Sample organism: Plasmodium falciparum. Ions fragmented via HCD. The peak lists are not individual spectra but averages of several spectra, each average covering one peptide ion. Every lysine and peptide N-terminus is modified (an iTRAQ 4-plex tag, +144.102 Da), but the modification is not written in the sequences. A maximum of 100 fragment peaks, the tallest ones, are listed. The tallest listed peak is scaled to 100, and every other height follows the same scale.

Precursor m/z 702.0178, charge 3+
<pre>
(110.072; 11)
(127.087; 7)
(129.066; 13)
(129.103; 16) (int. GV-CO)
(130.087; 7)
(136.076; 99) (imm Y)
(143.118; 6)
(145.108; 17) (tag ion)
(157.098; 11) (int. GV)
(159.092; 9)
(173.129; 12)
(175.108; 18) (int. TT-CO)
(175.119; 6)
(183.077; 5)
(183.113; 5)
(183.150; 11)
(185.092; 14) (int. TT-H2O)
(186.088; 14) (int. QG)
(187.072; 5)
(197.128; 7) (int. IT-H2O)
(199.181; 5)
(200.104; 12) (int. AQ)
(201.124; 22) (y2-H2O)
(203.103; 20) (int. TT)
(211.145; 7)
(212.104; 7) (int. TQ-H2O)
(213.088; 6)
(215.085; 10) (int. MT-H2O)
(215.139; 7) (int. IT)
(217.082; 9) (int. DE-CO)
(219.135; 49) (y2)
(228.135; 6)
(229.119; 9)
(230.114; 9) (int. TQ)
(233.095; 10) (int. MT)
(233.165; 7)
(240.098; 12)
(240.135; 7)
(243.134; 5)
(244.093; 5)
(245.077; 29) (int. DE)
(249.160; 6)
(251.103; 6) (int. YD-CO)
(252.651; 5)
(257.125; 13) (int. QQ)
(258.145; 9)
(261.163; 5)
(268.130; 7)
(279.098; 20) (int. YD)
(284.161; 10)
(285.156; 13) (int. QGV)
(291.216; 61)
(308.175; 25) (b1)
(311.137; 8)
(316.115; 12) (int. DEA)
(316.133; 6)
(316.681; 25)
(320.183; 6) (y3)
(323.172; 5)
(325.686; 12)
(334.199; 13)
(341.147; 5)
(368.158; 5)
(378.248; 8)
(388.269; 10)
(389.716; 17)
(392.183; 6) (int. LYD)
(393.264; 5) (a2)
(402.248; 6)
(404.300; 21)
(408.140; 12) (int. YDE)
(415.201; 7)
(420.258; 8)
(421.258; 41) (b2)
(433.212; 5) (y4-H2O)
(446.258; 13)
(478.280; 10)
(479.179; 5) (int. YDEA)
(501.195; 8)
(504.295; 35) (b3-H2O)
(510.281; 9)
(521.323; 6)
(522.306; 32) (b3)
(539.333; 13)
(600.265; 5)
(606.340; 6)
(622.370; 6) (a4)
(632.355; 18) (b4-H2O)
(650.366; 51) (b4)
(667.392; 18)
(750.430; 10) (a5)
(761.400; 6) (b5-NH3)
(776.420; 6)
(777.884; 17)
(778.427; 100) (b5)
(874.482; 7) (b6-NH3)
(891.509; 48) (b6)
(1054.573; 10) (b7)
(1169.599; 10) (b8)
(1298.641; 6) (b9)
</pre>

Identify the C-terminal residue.
Valine, symbol V.

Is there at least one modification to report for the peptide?
No reportable modification.

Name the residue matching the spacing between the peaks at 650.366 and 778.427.
A gap of 128.061 fits glutamine (Q), residue mass 128.059.

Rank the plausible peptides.
YITQQLYDEAQGVMTTV
Chance of being right: 0.99
Alternatives: nothing close

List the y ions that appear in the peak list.
y2 and y3.

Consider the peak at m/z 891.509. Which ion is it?
The ion observed at m/z 891.509 is b6. It represents the first 6 residues (YITQQL), charge 1+.

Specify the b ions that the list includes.
b1, b2, b3, b4, b5, b6, b7, b8 and b9.